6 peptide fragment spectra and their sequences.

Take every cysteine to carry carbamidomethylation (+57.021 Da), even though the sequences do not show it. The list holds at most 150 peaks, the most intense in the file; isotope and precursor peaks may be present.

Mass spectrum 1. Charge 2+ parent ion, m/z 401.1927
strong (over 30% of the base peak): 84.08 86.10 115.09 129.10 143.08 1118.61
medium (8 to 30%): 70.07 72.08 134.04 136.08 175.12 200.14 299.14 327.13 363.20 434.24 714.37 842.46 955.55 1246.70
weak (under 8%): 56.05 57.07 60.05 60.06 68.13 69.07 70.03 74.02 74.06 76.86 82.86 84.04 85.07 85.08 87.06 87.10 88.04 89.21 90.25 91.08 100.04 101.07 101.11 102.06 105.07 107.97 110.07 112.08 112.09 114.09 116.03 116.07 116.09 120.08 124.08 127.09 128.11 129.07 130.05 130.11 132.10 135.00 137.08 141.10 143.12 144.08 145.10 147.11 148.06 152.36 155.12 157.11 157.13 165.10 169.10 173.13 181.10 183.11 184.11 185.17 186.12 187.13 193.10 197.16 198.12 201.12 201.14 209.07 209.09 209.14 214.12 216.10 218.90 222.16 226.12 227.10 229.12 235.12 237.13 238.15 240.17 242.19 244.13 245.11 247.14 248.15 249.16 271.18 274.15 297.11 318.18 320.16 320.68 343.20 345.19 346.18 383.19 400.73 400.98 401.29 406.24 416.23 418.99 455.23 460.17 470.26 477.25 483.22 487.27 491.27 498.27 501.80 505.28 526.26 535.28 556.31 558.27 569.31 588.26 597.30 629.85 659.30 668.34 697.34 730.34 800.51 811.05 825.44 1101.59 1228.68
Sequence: AAAKYYD
Match confidence: strong
Next best: none found
Explained peaks: Imm-K-NH3 at 84.08, Imm-K-NH3 13C at 85.08, Imm-D at 88.04, Imm-K at 101.11, a2 at 115.09, y1-H2O at 116.03, a2 13C at 116.09, y1 at 134.04, Imm-Y at 136.08, Imm-Y 13C at 137.08, b2 at 143.08, b2 13C at 144.08, a3 at 186.12, a3 13C at 187.13, b3 at 214.12, int(AAK) at 271.18, y2 at 297.11, int(AKY) at 363.20, int(AAKY) at 434.24, int(KYY) at 455.23, y3 at 460.17, b5-H2O at 487.27, b5 at 505.28, int(AKYY) at 526.26, y4 at 588.26, y5 at 659.30, b6 at 668.34, y6 at 730.34

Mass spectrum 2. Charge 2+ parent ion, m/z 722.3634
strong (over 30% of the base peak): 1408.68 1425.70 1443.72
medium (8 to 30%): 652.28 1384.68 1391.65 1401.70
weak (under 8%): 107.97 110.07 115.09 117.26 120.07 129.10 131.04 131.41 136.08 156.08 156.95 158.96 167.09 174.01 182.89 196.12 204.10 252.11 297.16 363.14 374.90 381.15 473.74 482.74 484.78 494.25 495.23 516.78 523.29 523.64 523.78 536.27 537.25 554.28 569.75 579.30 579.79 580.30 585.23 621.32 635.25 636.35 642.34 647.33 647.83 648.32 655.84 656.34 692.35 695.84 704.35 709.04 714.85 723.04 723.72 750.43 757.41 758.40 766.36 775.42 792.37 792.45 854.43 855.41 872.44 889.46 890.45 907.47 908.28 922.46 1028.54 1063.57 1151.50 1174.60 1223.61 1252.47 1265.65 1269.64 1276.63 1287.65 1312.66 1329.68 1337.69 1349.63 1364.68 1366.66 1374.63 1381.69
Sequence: HNERDRRIYAN
Match confidence: strong
Next best: none found
Explained peaks: Imm-H at 110.07, Imm-Y at 136.08, y2 at 204.10, b2 at 252.11, b3-H2O at 363.14, b3 at 381.15, b7-H2O²⁺ at 473.74, b7²⁺ at 482.74, y8-H2O²⁺ at 523.29, y8-NH3²⁺ at 523.78, b4 at 537.25, b5-NH3 at 635.25, y5 at 636.35, b10-H2O²⁺ at 647.33, b10-NH3²⁺ at 647.83, b10-NH3²⁺ 13C at 648.32, b5 at 652.28, b10²⁺ at 656.34, y6-NH3 at 775.42, y6 at 792.45, y7-H2O at 889.46, y7-NH3 at 890.45, y7 at 907.47, y8 at 1063.57, y9-H2O at 1174.60, b9-NH3 at 1223.61, p at 1443.72

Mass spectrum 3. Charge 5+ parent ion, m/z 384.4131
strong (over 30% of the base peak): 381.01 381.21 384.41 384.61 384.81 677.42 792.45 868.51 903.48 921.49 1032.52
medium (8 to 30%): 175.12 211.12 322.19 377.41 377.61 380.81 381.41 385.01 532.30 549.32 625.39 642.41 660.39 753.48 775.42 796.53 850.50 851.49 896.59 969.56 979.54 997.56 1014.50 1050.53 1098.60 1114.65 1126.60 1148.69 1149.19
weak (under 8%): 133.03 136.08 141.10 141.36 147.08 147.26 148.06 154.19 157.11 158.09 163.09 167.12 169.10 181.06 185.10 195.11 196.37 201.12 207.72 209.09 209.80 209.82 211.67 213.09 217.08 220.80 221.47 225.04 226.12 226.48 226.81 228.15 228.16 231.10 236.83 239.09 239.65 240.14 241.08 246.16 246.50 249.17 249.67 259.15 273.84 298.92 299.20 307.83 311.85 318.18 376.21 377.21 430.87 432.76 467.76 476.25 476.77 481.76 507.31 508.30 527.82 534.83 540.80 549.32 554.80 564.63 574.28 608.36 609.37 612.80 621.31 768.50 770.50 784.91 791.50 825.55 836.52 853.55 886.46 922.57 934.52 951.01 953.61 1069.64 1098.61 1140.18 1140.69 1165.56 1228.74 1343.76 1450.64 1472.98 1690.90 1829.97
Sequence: ARIRQKDEEDKARFR
Match confidence: very strong
Next best: none found
Explained peaks: y1-H2O at 157.11, y1-NH3 at 158.09, y1 at 175.12, b2-NH3 at 211.12, y5³⁺ at 226.48, y5³⁺ 13C at 226.81, b2 at 228.15, y3²⁺ at 239.65, b4²⁺ at 249.17, b4²⁺ 13C at 249.67, y7³⁺ at 307.83, y2 at 322.19, b9³⁺ at 376.21, p-H2O⁵⁺ at 380.81, p-NH3⁵⁺ at 381.01, p-NH3⁵⁺ 13C at 381.21, p-NH3⁵⁺ 13C2 at 381.41, p⁵⁺ at 384.41, p⁵⁺ 13C at 384.61, p⁵⁺ 13C2 at 384.81, p⁵⁺ 13C3 at 385.01, y4-NH3 at 532.30, y4 at 549.32, b9-H2O²⁺ at 554.80, y9-H2O²⁺ at 574.28, b5-NH3 at 608.36, b10-NH3²⁺ at 612.80, b10²⁺ at 621.31, b5 at 625.39, y5-NH3 at 660.39, y5 at 677.42, b6 at 753.48, y6-NH3 at 775.42, y6 at 792.45, b7-H2O at 850.50, b7-NH3 at 851.49, b7 at 868.51, y7-H2O at 903.48, y7 at 921.49, a8 at 969.56, b8-H2O at 979.54, b8 at 997.56, y8-H2O at 1032.52, y8 at 1050.53, a9 at 1098.60, b9 at 1126.60, y9 at 1165.56, y13 at 1690.90, y14-NH3 at 1829.97

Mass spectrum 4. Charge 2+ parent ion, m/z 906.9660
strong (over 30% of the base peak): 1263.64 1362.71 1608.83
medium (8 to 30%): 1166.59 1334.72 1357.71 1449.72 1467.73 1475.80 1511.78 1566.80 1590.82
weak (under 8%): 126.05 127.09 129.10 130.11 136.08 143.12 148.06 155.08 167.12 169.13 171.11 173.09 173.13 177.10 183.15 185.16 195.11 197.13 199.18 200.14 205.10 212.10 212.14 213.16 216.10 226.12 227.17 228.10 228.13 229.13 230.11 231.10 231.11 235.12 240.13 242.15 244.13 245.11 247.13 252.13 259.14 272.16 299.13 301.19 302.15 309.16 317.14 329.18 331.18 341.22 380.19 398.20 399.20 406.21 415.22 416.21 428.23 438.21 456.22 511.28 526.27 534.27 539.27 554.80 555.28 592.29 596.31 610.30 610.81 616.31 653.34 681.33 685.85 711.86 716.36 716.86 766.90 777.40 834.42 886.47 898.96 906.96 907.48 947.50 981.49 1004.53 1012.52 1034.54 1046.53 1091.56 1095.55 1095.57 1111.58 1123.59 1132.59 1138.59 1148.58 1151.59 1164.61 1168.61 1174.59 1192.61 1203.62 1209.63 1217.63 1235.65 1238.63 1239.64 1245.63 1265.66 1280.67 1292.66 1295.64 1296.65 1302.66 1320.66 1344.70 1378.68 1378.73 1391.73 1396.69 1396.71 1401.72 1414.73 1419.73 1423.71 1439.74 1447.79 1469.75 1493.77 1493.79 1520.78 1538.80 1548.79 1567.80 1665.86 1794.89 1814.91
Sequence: FGPPGPGAGSRGLSGTAVLD
Match confidence: very strong
Next best: none found
Explained peaks: int(GP-CO) at 127.09, int(GL-CO) at 143.12, int(GP) at 155.08, int(PP-CO) at 167.12, int(GL) at 171.11, int(TA) at 173.09, a2 at 177.10, int(VL-CO) at 185.16, int(PP) at 195.11, b2 at 205.10, int(GPG) at 212.10, int(VL) at 213.16, int(AGS) at 216.10, int(PGA) at 226.12, int(GTA) at 230.11, y2 at 247.13, int(GPP) at 252.13, int(TAV) at 272.16, b3 at 302.15, int(GPPG) at 309.16, int(SGTA) at 317.14, int(GTAV) at 329.18, int(PGPGA) at 380.19, b4 at 399.20, int(PPGPG) at 406.21, a5 at 428.23, b5-H2O at 438.21, b5 at 456.22, b7-H2O at 592.29, a8 at 653.34, b8 at 681.33, p²⁺ at 906.96, b11 at 981.49, a13 at 1123.59, y12 at 1132.59, b13 at 1151.59, y13 at 1203.62, b14 at 1238.63, b14 13C at 1239.64, b15 at 1295.64, b15 13C at 1296.65, y15 at 1357.71, b16-H2O at 1378.68, b16 at 1396.69, y16-H2O at 1396.71, y16 at 1414.73, a17 at 1439.74, b17-H2O at 1449.72, b17 at 1467.73, y17-H2O at 1493.77, y17 at 1511.78, a18 at 1538.80, b18-H2O at 1548.79, b18 at 1566.80, b18 13C at 1567.80, y18-H2O at 1590.82, y18 at 1608.83, y19 at 1665.86

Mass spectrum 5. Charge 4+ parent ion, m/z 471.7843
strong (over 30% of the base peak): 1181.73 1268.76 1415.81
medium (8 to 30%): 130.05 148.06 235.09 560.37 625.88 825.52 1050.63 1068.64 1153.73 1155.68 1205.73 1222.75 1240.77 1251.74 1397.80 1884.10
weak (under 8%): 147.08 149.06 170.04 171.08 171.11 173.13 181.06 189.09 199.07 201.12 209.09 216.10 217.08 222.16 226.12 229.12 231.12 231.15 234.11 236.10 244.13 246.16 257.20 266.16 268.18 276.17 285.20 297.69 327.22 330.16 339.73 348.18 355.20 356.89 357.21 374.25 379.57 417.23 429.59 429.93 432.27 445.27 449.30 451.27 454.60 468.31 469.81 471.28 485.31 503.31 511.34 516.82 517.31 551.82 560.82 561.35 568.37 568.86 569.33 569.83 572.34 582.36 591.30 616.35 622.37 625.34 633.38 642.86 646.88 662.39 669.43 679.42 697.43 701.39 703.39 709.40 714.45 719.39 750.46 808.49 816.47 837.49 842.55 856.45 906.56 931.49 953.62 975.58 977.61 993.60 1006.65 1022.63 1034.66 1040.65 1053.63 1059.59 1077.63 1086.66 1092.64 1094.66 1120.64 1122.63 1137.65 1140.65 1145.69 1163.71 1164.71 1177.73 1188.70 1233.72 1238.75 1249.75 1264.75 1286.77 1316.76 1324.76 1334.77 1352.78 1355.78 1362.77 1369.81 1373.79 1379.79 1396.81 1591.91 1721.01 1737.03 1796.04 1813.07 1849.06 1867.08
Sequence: FKRKHKKDISQNKRA
Match confidence: strong
Next best: none found
Explained peaks: y2 at 246.16, b2 at 276.17, b8³⁺ at 356.89, int(KDI) at 357.21, y3 at 374.25, b3 at 432.27, b7-H2O²⁺ at 468.31, int(KKDI) at 485.31, b4 at 560.37, b9-H2O²⁺ at 582.36, b10-H2O²⁺ at 625.88, a5 at 669.43, b5-H2O at 679.42, b5 at 697.43, y6 at 703.39, b6-NH3 at 808.49, y7 at 816.47, b6 at 825.52, y8 at 931.49, b7 at 953.62, a8 at 1040.65, b8-H2O at 1050.63, y9 at 1059.59, b8 at 1068.64, a9 at 1153.73, b9-H2O at 1163.71, b9-NH3 at 1164.71, b9 at 1181.73, a10 at 1240.77, b10-NH3 at 1251.74, b10 at 1268.76, y11 at 1324.76, b11-NH3 at 1379.79, b11 at 1396.81, y13-NH3 at 1591.91, y14 at 1737.03, p at 1884.10

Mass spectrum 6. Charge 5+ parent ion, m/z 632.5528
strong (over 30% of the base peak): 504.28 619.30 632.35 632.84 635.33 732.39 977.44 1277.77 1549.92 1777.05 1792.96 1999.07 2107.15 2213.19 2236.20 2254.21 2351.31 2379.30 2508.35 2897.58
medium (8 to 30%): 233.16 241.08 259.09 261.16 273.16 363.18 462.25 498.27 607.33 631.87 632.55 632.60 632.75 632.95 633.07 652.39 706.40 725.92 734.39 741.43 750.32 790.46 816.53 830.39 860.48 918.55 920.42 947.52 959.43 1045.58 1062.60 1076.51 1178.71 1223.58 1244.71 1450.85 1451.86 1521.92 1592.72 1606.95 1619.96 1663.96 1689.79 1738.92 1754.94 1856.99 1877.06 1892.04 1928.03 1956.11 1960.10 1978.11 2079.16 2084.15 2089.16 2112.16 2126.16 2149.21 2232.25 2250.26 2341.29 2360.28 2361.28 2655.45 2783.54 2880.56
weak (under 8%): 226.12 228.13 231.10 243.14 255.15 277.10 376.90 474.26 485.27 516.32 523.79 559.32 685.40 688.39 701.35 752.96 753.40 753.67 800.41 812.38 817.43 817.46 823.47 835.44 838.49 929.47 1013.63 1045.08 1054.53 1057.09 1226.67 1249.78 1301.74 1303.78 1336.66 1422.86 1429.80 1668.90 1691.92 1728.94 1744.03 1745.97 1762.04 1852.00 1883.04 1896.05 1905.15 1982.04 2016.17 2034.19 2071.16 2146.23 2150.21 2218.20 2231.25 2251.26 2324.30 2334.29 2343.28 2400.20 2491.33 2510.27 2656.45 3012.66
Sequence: FLNKSVQKSSGVKSTHQAAIVSKIDSRLE as its M+1 isotope
Match confidence: very strong
Next best: none found
Explained peaks: a2 at 233.16, b2 at 261.16, y8²⁺ at 474.26, y4 at 504.28, y9²⁺ at 523.79, y5 at 619.30, p⁵⁺ at 632.35, p⁵⁺ 13C at 632.55, p⁵⁺ 13C2 at 632.75, y13-H2O²⁺ at 706.40, y6 at 732.39, b7 at 817.46, y7 at 860.48, y8 at 947.52, y23-NH3²⁺ at 1226.67, y12 at 1301.74, y13 at 1429.80, b16 at 1728.94, y16 at 1754.94, b17 at 1856.99, y17 at 1883.04, b18 at 1928.03, b19-NH3 at 1982.04, b19 at 1999.07, a20 at 2084.15, b20 at 2112.16, y20 at 2126.16, y21 at 2213.19, y22 at 2341.29, y25 at 2655.45, y25 13C at 2656.45, y26 at 2783.54, b27-NH3 at 2880.56, b27 at 2897.58

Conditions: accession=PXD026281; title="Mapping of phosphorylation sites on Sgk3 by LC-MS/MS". The sample comes from Homo sapiens. The sample: strain: HEK 293T cells (expression host); material: purified recombinant Sgk3 protein; extract: GluC digest. Protein digestion was performed with Glu-C. Spectrometer: Q Exactive. Fragments with a clear isotope pattern were recalculated as singly charged ions.